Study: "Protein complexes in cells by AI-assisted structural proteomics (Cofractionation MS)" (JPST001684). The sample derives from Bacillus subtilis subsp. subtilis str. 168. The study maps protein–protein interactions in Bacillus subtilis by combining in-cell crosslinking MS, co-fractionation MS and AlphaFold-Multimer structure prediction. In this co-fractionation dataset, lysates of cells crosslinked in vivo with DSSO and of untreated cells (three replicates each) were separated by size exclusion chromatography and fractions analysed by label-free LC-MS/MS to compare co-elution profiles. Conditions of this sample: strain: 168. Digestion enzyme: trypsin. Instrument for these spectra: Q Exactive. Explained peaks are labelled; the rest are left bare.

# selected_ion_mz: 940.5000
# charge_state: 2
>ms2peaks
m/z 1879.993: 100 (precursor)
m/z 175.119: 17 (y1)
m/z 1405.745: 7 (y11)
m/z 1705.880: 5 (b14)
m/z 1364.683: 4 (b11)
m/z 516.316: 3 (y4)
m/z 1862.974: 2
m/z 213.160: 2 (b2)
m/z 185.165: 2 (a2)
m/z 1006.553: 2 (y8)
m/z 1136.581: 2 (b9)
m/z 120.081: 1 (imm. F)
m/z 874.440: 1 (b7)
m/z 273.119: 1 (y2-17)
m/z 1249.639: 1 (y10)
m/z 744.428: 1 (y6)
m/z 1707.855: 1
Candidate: VLFDRNEYVVELIDR
Probability: 99%
Mods: none; Error: +0.8 ppm; Share of listed intensity explained: 98%; Cleavages seen: 7 of 14; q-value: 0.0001; Source protein: Uncharacterized protein YgxA (ygxA, Q04385); Taxon: Bacillus subtilis; Neutral mass: 1878.985 Da